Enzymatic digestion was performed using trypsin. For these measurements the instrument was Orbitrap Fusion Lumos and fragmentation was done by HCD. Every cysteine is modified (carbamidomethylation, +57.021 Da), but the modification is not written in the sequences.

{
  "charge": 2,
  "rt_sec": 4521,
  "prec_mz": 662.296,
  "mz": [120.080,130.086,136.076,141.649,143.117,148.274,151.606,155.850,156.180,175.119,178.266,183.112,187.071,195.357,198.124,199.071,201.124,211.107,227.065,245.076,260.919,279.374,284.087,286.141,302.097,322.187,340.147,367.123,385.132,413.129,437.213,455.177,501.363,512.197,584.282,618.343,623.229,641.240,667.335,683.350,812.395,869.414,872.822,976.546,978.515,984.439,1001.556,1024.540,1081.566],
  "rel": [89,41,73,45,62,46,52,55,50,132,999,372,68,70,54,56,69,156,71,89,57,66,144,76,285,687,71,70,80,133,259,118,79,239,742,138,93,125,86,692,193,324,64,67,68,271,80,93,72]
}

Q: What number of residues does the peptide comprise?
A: 11 amino acid residues.

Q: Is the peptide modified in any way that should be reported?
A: Modified: yes (cyclisation to pyroglutamate on the N-terminus).

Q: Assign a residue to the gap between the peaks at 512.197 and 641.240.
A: Subtraction gives 129.043, which matches the residue mass of glutamate (E) (129.043).

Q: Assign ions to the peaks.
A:
120.080 → imm(F)
175.119 → y1
183.112 → a2
187.071 → int. GE
211.107 → b2
227.065 → int. ED-H2O
245.076 → int. ED
284.087 → int. EDG-H2O
286.141 → int. GEV
302.097 → int. EDG
322.187 → y2
340.147 → b3
437.213 → y3
455.177 → b4
512.197 → b5
584.282 → y4
623.229 → b6-H2O
641.240 → b6
683.350 → y5
812.395 → y6
869.414 → y7
984.439 → y8

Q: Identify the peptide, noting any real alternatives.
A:
1. [Gln->pyro-Glu]-QVEDGEVFDFR	99%